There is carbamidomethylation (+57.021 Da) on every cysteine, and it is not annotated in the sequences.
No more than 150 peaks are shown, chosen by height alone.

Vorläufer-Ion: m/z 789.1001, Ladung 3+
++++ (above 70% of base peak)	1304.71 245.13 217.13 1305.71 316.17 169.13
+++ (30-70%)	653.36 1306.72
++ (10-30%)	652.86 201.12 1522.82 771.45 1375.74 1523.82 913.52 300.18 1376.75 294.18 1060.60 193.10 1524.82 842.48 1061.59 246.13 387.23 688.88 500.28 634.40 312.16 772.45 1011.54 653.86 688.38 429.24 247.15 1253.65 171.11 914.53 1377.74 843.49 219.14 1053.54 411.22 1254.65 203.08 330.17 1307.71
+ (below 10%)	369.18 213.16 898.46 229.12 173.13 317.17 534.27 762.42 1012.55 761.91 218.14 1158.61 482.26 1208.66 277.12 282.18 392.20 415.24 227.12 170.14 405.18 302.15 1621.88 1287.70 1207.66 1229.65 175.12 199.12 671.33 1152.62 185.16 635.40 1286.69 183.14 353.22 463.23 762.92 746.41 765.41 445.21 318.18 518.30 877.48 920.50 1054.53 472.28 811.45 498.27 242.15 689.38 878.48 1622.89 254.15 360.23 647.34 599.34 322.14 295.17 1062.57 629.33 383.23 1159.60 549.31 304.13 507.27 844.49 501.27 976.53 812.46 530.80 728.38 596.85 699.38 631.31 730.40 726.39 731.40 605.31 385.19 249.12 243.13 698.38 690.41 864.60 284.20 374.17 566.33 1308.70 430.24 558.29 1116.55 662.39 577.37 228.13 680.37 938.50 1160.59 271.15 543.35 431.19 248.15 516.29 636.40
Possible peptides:
#1 LMAVESLVFAPFFAAHGGLLFK - almost certain
Mods: none; Calculated monoisotopic mass: 2364.2704 Da; Mass error: +3.4 ppm; Share of listed intensity explained: 68%; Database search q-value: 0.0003; Precursor neutral mass: 2364.278 Da
Labelled peaks: 294.18 [y2] | 577.37 [y5] | 634.40 [y6] | 771.45 [y7] | 842.48 [y8] | 913.52 [y9] | 1060.60 [y10] | 530.80 [y10(2+)] | 1207.66 [y11] | 1304.71 [y12] | 652.86 [y12(2+)] | 1375.74 [y13] | 688.38 [y13(2+)] | 1522.82 [y14] | 761.91 [y14(2+)] | 1621.88 [y15] | 811.45 [y15(2+)] | 245.13 [b2] | 316.17 [b3] | 415.24 [b4] | 631.31 [b6] | 1061.59 [b10] | 1158.61 [b11] | 227.12 [b2-H2O] | 726.39 [b7-H2O] | 1287.70 [b12-H2O] | 217.13 [a2] | 171.11 [int(AV)] | 185.16 [int(LV-CO)] | 203.08 [int(MA)] | 213.16 [int(LV)] | 228.13 [int(GGL)] | 229.12 [int(VE)] | 247.15 [int(VF)] | 284.20 [int(GLL)] | 302.15 [int(MAV)] | 312.16 [int(ESL-H2O)] | 318.18 [int(VFA)] | 330.17 [int(ESL)] | 360.23 [int(LVF)] | 392.20 [int(PFF)] | 431.19 [int(MAVE)] | 463.23 [int(FAPF)] | 534.27 [int(PFFAA)] | 671.33 [int(PFFAAH)] | 218.14 [a2 M+1] | 246.13 [b2 M+1] | 248.15 [int(VF) M+1] | 317.17 [b3 M+1] | 635.40 [y6 M+1] | 636.40 [y6 M+2] | 653.36 [y12(2+) M+1] | 653.86 [y12(2+) M+2] | 688.88 [y13(2+) M+1] | 689.38 [y13(2+) M+2] | 762.42 [y14(2+) M+1] | 762.92 [y14(2+) M+2] | 772.45 [y7 M+1] | 843.49 [y8 M+1] | 844.49 [y8 M+2] | 914.53 [y9 M+1] | 1159.60 [b11 M+1] | 1208.66 [y11 M+1] | 1305.71 [y12 M+1] | 1306.72 [y12 M+2] | 1376.75 [y13 M+1] | 1523.82 [y14 M+1] | 1524.82 [y14 M+2] | 1622.89 [y15 M+1]

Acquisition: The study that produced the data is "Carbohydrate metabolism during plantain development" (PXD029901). The material is from Musa AAB Group. Conditions of this sample: material: fruit pulp; extract: phenol extraction, ammonium acetate precipitation, tryptic digest. Proteins were subjected to digestion with trypsin. Source instrument: Q Exactive.